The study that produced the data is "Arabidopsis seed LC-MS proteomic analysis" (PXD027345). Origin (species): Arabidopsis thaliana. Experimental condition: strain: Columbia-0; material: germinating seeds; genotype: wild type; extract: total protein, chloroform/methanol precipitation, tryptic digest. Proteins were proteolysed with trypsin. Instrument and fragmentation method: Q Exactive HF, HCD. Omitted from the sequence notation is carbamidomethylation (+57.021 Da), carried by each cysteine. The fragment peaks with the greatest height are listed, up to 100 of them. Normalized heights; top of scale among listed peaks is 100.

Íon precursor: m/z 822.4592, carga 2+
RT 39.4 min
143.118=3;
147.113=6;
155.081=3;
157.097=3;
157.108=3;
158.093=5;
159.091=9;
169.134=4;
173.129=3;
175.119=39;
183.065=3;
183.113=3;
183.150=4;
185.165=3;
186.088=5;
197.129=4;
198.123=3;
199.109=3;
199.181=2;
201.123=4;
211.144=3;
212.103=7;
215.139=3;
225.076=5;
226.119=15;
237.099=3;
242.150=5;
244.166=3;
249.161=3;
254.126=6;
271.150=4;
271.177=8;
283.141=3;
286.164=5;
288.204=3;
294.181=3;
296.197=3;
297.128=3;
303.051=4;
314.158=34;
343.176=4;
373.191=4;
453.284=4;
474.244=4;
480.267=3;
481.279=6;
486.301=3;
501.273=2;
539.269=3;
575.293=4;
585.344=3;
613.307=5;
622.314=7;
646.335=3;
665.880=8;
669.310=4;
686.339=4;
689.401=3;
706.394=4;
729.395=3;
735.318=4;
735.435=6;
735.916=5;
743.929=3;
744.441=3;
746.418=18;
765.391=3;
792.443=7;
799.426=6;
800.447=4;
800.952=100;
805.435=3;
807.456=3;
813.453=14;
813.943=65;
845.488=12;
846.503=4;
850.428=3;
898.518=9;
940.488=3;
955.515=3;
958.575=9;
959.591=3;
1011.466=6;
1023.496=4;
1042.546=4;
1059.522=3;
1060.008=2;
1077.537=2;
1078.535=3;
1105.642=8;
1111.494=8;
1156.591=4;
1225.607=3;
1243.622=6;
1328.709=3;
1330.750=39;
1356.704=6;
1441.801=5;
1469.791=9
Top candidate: (+43.01)-NRPQFLVGSNSLLR
Probability: 0.80
Measured neutral mass: 1642.904 Da
Peak labels:
- int(VG), 157.097
- y1-H2O, 157.108
- y1-NH3, 158.093
- int(SL-CO), 173.129
- y1, 175.119
- int(SL-H2O), 183.113
- int(PQ-CO), 198.123
- int(SL), 201.123
- int(PQ), 226.119
- y2-NH3, 271.177
- a2, 286.164
- y2, 288.204
- b2-NH3, 297.128
- b2, 314.158
- int(PQF), 373.191
- b4, 539.269
- int(PQFLV), 585.344
- b11-H2O²⁺, 613.307
- b11²⁺, 622.314
- y12²⁺, 665.880
- b5-NH3, 669.310
- b5, 686.339
- y6, 689.401
- y7-NH3, 729.395
- y13²⁺, 743.929
- y7, 746.418
- b6, 799.426
- precursor-H2O²⁺, 813.453
- precursor-NH3²⁺, 813.943
- y8, 845.488
- b8, 955.515
- y9, 958.575
- b9, 1042.546
- y10, 1105.642
- b10, 1156.591
- b11-H2O, 1225.607
- b11, 1243.622
- a12, 1328.709
- y12, 1330.750
- b12, 1356.704
- a13, 1441.801
- b13, 1469.791